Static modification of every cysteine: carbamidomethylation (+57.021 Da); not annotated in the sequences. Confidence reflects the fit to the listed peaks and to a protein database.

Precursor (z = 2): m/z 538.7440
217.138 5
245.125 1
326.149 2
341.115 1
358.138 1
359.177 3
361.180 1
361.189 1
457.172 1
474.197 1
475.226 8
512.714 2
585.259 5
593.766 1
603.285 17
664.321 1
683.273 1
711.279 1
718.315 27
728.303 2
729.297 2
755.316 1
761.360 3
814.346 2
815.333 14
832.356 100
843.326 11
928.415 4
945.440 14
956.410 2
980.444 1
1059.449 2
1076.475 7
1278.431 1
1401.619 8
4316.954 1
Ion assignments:
mz,ion
361.180,y3
475.226,y4
603.285,y5
718.315,y6
832.356,y7
945.440,y8
359.177,b3
474.197,b4
814.346,y7-18
815.333,y7-17
928.415,y8-17
457.172,b4-17
755.316,b7-18
217.138,a2
1076.475,parent
358.138,int NDQ
Leading candidate: MINDQNGER
Confidence in the match: 0.99
Alternative assignments: none in contention
Formula: C41H69N15O17S
Precursor mass error: +1.7 ppm
Matched intensity: 81%
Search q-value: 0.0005
Observed mass: 1075.473 Da
Order taken from the database: G7-R9

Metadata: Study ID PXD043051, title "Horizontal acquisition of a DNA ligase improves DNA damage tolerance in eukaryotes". Sample source (organism): Adineta vaga. Sample details: material: whole animal soluble protein extract. Protease: trypsin. The data come from timsTOF Pro.